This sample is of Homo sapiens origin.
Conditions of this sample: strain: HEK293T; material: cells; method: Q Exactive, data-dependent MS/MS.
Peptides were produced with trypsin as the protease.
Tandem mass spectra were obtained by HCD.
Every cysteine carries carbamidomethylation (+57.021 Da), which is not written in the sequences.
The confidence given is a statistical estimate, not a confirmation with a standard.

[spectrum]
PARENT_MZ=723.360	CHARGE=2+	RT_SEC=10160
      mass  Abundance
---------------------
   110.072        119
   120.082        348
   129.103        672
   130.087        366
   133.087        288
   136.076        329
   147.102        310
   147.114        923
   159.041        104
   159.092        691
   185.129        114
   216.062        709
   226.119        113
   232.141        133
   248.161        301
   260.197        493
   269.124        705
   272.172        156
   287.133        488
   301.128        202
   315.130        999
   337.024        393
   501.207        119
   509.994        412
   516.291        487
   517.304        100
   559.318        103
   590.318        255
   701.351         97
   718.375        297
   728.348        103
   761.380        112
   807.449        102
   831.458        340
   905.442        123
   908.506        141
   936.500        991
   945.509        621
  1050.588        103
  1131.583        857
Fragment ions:
* 147.11 = y_1
* 248.16 = y_2
* 590.32 = y_5
* 718.38 = y_6
* 831.46 = y_7
* 945.51 = y_8
* 1131.58 = y_9
* 159.04 = b_1
* 216.06 = b_2
* 315.13 = b_3
* 501.21 = b_4
* 728.35 = b_6
* 129.10 = y_1-H2O
* 130.09 = y_1-NH3
* 701.35 = y_6-NH3
* 287.13 = a_3
* 159.09 = immonium W
Suggested sequence: [Carbamyl]-DGVWNLQNEVTK, fairly confident
PTMs: carbamylation on the N-terminus
Elemental formula: C62H96N18O22
Monoisotopic mass: 1444.6947 Da
Protein match: Pre-mRNA-processing-splicing factor 8 (PRPF8, Q6P2Q9)
Protein positions: 1211-1222
Taxon: Homo sapiens
Neutral mass: 1444.705 Da